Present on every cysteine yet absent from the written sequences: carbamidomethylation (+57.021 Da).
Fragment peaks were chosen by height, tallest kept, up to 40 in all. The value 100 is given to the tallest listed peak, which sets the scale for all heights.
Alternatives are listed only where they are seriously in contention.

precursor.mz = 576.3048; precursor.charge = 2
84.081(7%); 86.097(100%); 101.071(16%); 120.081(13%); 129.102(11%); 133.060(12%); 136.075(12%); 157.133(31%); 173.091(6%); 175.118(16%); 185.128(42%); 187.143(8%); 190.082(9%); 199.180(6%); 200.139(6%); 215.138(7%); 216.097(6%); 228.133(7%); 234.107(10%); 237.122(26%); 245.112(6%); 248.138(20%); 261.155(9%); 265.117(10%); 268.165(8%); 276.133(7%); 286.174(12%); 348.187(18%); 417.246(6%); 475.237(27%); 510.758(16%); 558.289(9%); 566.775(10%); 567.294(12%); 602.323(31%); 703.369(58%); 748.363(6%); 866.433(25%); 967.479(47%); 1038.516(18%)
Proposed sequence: IATYTGQLER
Probability: 0.99
Next best: n/a
Chemical formula: C50H82N14O17 | Theoretical neutral mass: 1150.5982 Da | Intensity explained: 74% | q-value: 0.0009 | Measured neutral mass: 1150.595 Da
Peaks accounted for: {"86.097": "imm(L/I)", "101.071": "imm(Q)", "136.075": "imm(Y)", "157.133": "a2", "173.091": "int(AT)", "175.118": "y1", "185.128": "b2", "237.122": "int(TY-CO)", "265.117": "int(TY)", "268.165": "b3-H2O", "286.174": "b3", "417.246": "y3", "475.237": "y8-H2O++", "510.758": "y9-H2O++", "567.294": "parent-H2O++", "602.323": "y5", "703.369": "y6", "866.433": "y7", "967.479": "y8", "1038.516": "y9"}

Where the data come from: Recorded for this sample: organism: Synechococcus; treatment: cyanophage infection. For digestion, trypsin was used. Acquired on Q Exactive with HCD.